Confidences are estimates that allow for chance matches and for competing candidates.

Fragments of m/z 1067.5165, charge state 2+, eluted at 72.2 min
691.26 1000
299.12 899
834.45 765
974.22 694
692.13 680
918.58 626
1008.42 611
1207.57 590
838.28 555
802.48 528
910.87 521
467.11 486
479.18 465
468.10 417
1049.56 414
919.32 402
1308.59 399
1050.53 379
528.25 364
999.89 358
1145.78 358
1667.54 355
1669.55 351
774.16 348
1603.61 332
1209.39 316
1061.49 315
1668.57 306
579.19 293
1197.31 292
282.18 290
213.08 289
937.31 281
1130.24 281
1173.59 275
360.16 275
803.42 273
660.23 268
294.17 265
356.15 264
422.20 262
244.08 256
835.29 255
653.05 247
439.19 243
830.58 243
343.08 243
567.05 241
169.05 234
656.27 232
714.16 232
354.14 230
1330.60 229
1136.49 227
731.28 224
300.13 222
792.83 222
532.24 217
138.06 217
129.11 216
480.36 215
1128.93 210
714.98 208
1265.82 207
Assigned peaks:
m/z 129.11: y1-H2O
m/z 282.18: b3-NH3
m/z 294.17: y2
m/z 299.12: b3
m/z 422.20: y3
m/z 439.19: a5
m/z 467.11: b5
m/z 479.18: y4
m/z 691.26: y6
m/z 834.45: y15^2
m/z 838.28: y7
m/z 918.58: y17^2
m/z 919.32: y8-H2O
m/z 937.31: y8
m/z 1008.42: y9
m/z 1136.49: y10
m/z 1207.57: y11
m/z 1308.59: y12
m/z 1667.54: y15
m/z 1668.57: y15+i
Potential peptides: {"IGQPAPDFTAQAVM(ox)PDGQFK": "99%"}
Mods: oxidation on M14
Formula: C95H144N24O30S
Calculated monoisotopic mass: 2133.0201 Da
Measured neutral mass: 2133.018 Da
Order not shown by the fragments: I1-Q3, P4-A5, P6-F8, P15-D16, F19-K20

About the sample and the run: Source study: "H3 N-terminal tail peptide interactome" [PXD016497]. Sample: Xenopus laevis. Recorded for this sample: material: egg extract; extract: biotinylated H3.3 N-terminal tail peptide pull-down, streptavidin beads. Digestion enzyme: trypsin. MS2 spectra: HCD, acquired on Orbitrap Fusion. Fragment tolerance: 0.5 m/z.